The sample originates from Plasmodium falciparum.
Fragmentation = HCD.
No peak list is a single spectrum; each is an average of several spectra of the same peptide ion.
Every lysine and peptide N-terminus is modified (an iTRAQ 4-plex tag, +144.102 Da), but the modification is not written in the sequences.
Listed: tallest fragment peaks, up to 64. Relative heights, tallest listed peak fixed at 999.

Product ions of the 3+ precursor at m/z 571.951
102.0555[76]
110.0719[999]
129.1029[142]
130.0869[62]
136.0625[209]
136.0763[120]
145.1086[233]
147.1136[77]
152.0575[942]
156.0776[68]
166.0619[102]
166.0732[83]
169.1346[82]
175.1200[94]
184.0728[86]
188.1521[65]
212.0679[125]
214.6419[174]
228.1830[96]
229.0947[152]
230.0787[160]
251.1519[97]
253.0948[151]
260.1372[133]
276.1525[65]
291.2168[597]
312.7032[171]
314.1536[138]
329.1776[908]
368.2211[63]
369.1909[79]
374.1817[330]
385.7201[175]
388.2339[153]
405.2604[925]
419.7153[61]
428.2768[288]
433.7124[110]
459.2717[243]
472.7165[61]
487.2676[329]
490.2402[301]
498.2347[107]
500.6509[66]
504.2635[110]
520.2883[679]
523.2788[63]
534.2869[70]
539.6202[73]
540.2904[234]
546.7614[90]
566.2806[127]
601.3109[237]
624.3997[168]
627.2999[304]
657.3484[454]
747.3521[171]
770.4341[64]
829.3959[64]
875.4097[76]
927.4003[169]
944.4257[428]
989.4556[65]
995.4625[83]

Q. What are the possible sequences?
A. DNINNNDIHDNK (99%)

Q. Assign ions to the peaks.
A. 291.22 (y_1 +K), 405.26 (y_2 +N), 520.29 (y_3 +D), 657.35 (y_4 +H), 329.18 (y_4++), 770.43 (y_5 +I), 385.72 (y_5++), 260.14 (b_1 +D), 374.18 (b_2 +N), 487.27 (b_3 +I), 601.31 (b_4 +N), 829.40 (b_6 +NN), 944.43 (b_7 +D), 388.23 (y_2-NH3), 927.40 (b_7-NH3), 459.27 (a_3), 566.28 (parent-NH3+++), 229.09 (int NN), 230.08 (int ND), 251.15 (int IH), 253.09 (int HD), 110.07 (imm H), 145.11 (intact tag)

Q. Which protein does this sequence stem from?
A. U1 small nuclear ribonucleoprotein C (PF08_0084, Q8IAW3), residues 173 to 184.

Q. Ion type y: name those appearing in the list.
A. y1, y2, y3, y4 and y5.

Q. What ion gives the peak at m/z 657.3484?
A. The signal at m/z 657.3484 is annotated y_4: the last 4 residues (HDNK), charge 1+.